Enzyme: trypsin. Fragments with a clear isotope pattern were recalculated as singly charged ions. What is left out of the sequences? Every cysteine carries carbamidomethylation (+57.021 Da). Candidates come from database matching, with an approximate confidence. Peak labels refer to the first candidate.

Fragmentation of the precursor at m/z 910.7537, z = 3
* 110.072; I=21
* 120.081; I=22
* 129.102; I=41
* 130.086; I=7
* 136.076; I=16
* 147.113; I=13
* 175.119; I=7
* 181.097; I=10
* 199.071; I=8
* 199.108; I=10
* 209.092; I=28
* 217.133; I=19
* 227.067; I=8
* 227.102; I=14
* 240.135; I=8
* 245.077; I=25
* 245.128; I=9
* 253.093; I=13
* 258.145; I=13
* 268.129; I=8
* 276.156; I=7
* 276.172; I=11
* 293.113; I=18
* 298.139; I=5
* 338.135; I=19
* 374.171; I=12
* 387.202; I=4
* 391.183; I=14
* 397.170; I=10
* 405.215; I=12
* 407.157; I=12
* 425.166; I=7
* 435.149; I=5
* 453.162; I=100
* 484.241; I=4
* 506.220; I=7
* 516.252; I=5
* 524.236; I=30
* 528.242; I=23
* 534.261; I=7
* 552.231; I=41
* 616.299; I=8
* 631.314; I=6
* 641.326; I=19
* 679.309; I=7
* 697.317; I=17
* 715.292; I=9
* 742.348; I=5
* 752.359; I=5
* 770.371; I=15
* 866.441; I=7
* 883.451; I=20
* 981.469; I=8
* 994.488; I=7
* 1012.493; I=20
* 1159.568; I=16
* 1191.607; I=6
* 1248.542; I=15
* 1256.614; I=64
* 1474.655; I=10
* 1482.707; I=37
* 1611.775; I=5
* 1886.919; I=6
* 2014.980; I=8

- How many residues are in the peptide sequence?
  Residue count: 22.

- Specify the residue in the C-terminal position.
  Lysine (K)

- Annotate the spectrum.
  {"y1 +K": 147.113, "y2 +E": 276.156, "y3 +D": 391.183, "y4 +H": 528.242, "y5 +L": 641.326, "y6 +E": 770.371, "y7 +L": 883.451, "y8 +E": 1012.493, "y9 +F": 1159.568, "y10 +P": 1256.614, "y12 +PE": 1482.707, "y15 +FKE": 1886.919, "b2 +(-17.03)-QP": 209.092, "b3 +E": 338.135, "b4 +D": 453.162, "b5 +V": 552.231, "b6 +Y": 715.292, "b10": 1248.542, "y1-H2O": 129.102, "y1-NH3": 130.086, "y2-H2O": 258.145, "y6-H2O": 752.359, "y8-H2O": 994.488, "b4-H2O": 435.149, "a2": 181.097, "a4": 425.166, "a5": 524.236, "int(PE-CO)": 199.108, "int(PF-CO)": 217.133, "int(ED-H2O)": 227.067, "int(PE)": 227.102, "int(ED)": 245.077, "int(PF)": 245.128, "int(HD)": 253.093, "int(FK)": 276.172, "int(YE)": 293.113, "int(EPF)": 374.171, "int(EFK-H2O)": 387.202, "int(EFK)": 405.215, "int(KEPE)": 484.241, "int(PFELE)": 616.299, "H immonium": 110.072, "F immonium": 120.081, "Y immonium": 136.076}

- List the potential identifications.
  (-17.03)-QPEDVYEFKEPEPFELELHDEK
Estimated probability: 99%